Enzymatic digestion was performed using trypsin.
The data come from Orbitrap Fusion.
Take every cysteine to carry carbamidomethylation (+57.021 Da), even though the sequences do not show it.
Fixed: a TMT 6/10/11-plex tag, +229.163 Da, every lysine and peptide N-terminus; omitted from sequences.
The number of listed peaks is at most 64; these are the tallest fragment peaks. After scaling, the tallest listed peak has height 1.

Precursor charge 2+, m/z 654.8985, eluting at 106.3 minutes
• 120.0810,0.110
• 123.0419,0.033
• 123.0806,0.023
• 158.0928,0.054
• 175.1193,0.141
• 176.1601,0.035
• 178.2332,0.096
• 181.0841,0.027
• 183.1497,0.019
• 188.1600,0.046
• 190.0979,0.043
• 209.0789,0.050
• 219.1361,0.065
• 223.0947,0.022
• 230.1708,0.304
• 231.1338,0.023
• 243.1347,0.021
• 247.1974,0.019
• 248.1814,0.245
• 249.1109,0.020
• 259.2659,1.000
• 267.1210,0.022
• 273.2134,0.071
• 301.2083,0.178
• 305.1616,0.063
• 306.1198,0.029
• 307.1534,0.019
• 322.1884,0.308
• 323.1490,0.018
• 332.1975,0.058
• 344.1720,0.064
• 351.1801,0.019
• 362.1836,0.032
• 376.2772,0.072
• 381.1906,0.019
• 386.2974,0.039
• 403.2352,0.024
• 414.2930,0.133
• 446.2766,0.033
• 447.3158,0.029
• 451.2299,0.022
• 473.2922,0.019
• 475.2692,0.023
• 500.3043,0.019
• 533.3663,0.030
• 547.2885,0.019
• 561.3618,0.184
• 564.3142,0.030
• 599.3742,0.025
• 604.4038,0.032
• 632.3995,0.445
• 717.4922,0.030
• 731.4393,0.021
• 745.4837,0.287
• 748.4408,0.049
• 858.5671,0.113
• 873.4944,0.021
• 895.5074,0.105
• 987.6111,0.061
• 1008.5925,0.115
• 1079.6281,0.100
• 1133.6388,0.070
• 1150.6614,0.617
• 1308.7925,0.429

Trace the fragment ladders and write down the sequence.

A precursor at m/z 654.8985 with charge 2+ means a neutral mass of 1307.782 Da.

Beginning at water plus a proton (19.018), read the y ions from the C-terminus:
y1 175.1193: +156.1015 = R
y2 322.1884: +147.0691 = F
y3 451.2299: +129.0415 = E
y4 564.3142: +113.0843 = L/I
y6 748.4408: +184.1266 = a gap consistent with A + L/I
y7 895.5074: +147.0666 = F
y8 1008.5925: +113.0851 = L/I
Intact peptide (MH+) less the final y ion: 300.20 = A with the terminal +229.16

b ladder from the N-terminus, baseline proton = 1.007:
b1 301.2083: +300.2010 = A with the terminal +229.16
b2 414.2930: +113.0847 = L/I
b3 561.3618: +147.0688 = F
b4 632.3995: +71.0377 = A
b5 745.4837: +113.0842 = L/I
b6 858.5671: +113.0834 = L/I
b7 987.6111: +129.0440 = E
MH+ less water exceeds the last b ion by 303.17, corresponding to a gap consistent with F + R

This spectrum was matched to ALFAILEFR, which has a computed mass of 1307.780 Da. The steps do not tell L from I, so the letters chosen there are not shown by the ladders.

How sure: high, 99%
Peak assignments: 632.40 = b4, 1308.79 = parent, 322.19 = y2, 230.17 = intact tag, 745.48 = b5, 561.36 = b3, 301.21 = b1, 175.12 = y1, 414.29 = b2, 1008.59 = y8, 858.57 = b6, 120.08 = F immonium, 895.51 = y7, 273.21 = a1, 305.16 = y2-17, 987.61 = b7, 332.20 = int LFA, 158.09 = y1-17, 748.44 = y6, 386.30 = a2, 604.40 = a4, 564.31 = y4, 717.49 = a5, 533.37 = a3, 451.23 = y3, 547.29 = y4-17